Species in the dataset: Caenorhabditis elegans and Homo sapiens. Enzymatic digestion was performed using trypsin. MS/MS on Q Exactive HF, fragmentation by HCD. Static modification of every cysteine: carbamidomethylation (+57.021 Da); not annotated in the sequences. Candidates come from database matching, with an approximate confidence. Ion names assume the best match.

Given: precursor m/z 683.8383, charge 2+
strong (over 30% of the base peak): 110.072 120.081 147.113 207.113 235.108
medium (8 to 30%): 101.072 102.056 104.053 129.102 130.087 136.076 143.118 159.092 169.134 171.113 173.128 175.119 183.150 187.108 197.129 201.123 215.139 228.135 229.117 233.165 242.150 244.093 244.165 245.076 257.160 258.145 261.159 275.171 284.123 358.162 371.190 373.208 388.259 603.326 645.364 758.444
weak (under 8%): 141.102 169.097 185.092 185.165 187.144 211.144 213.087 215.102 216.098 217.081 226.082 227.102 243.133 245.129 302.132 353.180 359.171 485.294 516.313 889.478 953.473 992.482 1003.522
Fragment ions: y1 at 147.113; y2 at 275.171; y3 at 388.259; y4 at 516.313; y5 at 645.364; y6 at 758.444; y7 at 889.478; y8 at 1003.522; b2 at 235.108; y1-H2O at 129.102; y1-NH3 at 130.087; y2-H2O at 257.160; y2-NH3 at 258.145; a2 at 207.113; internal IEQ-H2O at 353.180; internal IEQ at 371.190; immonium Q at 101.072; immonium E at 102.056; immonium M at 104.053; immonium F at 120.081
Putative peptide: SFENMIEQLQK
Posterior probability: 0.99
Modified residues: none | Formula: C59H95N15O20S | Calculated monoisotopic mass: 1365.6599 Da | Matched intensity: 47% | Bonds covered: 9 of 10 | Observed mass: 1365.662 Da